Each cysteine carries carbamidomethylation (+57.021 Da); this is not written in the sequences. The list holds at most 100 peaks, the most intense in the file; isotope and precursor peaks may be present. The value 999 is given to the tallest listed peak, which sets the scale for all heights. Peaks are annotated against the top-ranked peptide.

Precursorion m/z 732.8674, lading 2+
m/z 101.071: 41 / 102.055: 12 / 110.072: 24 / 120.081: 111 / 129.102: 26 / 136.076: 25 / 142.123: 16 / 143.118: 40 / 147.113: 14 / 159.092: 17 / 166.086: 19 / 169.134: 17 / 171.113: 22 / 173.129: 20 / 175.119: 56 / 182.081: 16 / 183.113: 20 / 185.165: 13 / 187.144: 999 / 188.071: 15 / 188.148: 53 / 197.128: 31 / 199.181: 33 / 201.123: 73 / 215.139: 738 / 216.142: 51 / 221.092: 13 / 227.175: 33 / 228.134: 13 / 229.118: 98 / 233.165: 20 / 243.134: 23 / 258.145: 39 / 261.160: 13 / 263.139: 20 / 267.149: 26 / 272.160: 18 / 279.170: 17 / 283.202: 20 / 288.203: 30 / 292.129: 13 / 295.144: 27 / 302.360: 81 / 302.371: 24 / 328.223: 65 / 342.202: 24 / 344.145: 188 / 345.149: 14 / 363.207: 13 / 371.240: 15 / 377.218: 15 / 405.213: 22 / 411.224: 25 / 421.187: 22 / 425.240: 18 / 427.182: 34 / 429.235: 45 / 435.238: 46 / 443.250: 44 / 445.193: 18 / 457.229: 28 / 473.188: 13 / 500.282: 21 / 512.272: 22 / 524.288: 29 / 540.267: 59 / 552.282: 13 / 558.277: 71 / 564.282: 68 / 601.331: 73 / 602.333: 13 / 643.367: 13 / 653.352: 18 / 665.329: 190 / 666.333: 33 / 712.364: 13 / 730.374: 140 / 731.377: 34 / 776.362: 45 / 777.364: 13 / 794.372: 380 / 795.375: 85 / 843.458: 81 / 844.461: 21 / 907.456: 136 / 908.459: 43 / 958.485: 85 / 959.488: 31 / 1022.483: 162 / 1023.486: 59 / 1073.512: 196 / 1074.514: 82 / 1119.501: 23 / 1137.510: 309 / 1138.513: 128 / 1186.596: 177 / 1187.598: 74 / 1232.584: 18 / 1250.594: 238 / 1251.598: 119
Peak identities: 102.055 = imm(E), 175.119 = y1, 187.144 = a2, 188.148 = a2 13C, 197.128 = b2-H2O, 199.181 = int LL-CO, 201.123 = int LD-CO, 215.139 = b2, 216.142 = b2 13C, 227.175 = int LL, 229.118 = int LD, 243.134 = int IE, 288.203 = y2, 328.223 = b3, 342.202 = int LLD, 344.145 = int LDD, 345.149 = int LDD 13C, 371.240 = y3-CH4SO, 425.240 = b4-H2O, 435.238 = y3, 443.250 = b4, 457.229 = int LLDD, 473.188 = int DDIE, 500.282 = y4-CH4SO, 540.267 = b5-H2O, 558.277 = b5, 564.282 = y4, 601.331 = y5-CH4SO, 602.333 = y5-CH4SO 13C, 653.352 = b6-H2O, 665.329 = y5, 666.333 = y5 13C, 730.374 = y6-CH4SO, 731.377 = y6-CH4SO 13C, 776.362 = y6-H2O, 777.364 = y6-H2O 13C, 794.372 = y6, 795.375 = y6 13C, 843.458 = y7-CH4SO, 844.461 = y7-CH4SO 13C, 907.456 = y7, 908.459 = y7 13C, 958.485 = y8-CH4SO, 959.488 = y8-CH4SO 13C, 1022.483 = y8, 1023.486 = y8 13C, 1073.512 = y9-CH4SO, 1074.514 = y9-CH4SO 13C, 1119.501 = y9-H2O, 1137.510 = y9, 1138.513 = y9 13C, 1186.596 = y10-CH4SO, 1187.598 = y10-CH4SO 13C, 1232.584 = y10-H2O, 1250.594 = y10, 1251.598 = y10 13C
Proposed sequence: TLLDDIETEM(ox)LR, near certain
PTMs: oxidation on M10 | Molecular formula: C61H105N15O24S | Neutral mass: 1463.720 Da | Stretches of unproven order: T1-L2

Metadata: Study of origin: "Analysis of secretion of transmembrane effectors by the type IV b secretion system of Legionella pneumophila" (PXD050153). In terms of species, the sample is from Legionella pneumophila. The peptides come from proteins digested with trypsin. The peptide ions were fragmented by HCD; the mass spectrometer was Q Exactive.